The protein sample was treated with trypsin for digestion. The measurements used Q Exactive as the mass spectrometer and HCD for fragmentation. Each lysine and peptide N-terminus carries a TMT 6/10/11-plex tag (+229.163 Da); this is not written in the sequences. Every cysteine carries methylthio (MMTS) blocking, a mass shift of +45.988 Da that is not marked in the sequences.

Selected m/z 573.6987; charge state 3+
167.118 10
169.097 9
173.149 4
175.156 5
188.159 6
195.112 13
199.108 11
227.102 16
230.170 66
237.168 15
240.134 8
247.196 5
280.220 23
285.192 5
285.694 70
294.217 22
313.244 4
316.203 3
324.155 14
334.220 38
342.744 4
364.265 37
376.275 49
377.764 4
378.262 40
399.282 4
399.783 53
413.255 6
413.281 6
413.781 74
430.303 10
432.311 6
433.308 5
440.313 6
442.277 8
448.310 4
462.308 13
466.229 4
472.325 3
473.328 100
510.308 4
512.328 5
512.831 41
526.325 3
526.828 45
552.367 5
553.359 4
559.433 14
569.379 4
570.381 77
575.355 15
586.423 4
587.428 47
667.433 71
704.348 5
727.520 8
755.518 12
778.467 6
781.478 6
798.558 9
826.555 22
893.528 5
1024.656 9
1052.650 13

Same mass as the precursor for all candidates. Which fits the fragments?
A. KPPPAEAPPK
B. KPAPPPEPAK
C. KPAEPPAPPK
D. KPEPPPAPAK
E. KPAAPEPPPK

Candidate E, KPAAPEPPPK.

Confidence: 0.99
Identified fragments: 167.118 PP-CO internal | 169.097 PA internal | 195.112 PP internal | 199.108 PE-CO internal | 227.102 PE internal | 230.170 tag ion | 237.168 y2 2+ | 240.134 PAA internal | 285.694 y3 2+ | 294.217 b1 2+ | 324.155 PEP internal | 334.220 y4 2+ | 342.744 b2 2+ | 376.275 y1 | 378.262 b3 2+ | 413.781 b4 2+ | 462.308 b5 2+ | 466.229 PAAPE internal | 473.328 y2 | 526.828 b6 2+ | 552.367 y3-H2O | 553.359 y3-NH3 | 559.433 a1 | 570.381 y3 | 575.355 b7 2+ | 587.428 b1 | 667.433 y4 | 727.520 a3 | 755.518 b3 | 778.467 y5-H2O | 798.558 a4 | 826.555 b4 | 893.528 y6 | 1024.656 a6 | 1052.650 b6